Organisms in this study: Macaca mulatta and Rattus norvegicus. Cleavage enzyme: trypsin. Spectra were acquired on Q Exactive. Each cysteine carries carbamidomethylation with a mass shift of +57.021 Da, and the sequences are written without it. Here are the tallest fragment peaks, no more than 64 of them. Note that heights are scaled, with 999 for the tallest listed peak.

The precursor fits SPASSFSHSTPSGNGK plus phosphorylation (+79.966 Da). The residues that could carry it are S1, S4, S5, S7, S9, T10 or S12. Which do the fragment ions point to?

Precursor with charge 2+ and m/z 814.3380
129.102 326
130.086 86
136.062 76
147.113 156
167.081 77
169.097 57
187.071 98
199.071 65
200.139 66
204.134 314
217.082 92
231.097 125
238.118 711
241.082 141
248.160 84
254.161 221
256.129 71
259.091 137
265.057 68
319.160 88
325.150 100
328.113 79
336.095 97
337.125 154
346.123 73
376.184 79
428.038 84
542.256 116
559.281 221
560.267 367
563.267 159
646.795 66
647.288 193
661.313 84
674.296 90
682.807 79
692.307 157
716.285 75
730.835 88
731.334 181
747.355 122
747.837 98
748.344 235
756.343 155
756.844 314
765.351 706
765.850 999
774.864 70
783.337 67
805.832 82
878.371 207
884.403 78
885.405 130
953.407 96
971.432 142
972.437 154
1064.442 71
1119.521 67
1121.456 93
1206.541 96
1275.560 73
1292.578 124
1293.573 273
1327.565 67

The modification is assigned to S1: S(ph)PASSFSHSTPSGNGK. Fits S1, not S4: b3 at 336.095, y15(2+) at 730.835 and y13 at 1292.578. Ion evidence (b3 at 336.095, y15(2+) at 730.835 and y13 at 1292.578) fits S1, not S5. For b3 at 336.095, y15(2+) at 730.835 and y13 at 1292.578, S1 gives a match and placement on S7 gives none.

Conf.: high
Matched peaks: 147.113 is y1, 204.134 is y2, 559.281 is y6, 747.355 is y8, 1292.578 is y13, 646.795 is y13(2+), 730.835 is y15(2+), 265.057 is b2, 336.095 is b3, 129.102 is y1-H2O, 130.086 is y1-NH3, 542.256 is y6-NH3, 1275.560 is y13-NH3, 167.081 is b2-H3PO4, 238.118 is b3-H3PO4, 325.150 is b4-H3PO4, 783.337 is b8-H3PO4, 971.432 is b10-H3PO4, 692.307 is b15-H3PO4(2+), 765.351 is precursor-H3PO4(2+), 805.832 is precursor-NH3(2+), 256.129 is internal-PAS, 765.850 is precursor-H3PO4(2+)+i, 972.437 is b10-H3PO4+i
Probable second peptide in the scan: EESEEAKEEEEGGEGEEGEETK, 3+, precursor 813.99. Ions: 248.160 is y2, 259.091 is b2, 346.123 is b3, 563.267 is y5, 878.371 is y8, 1121.456 is y11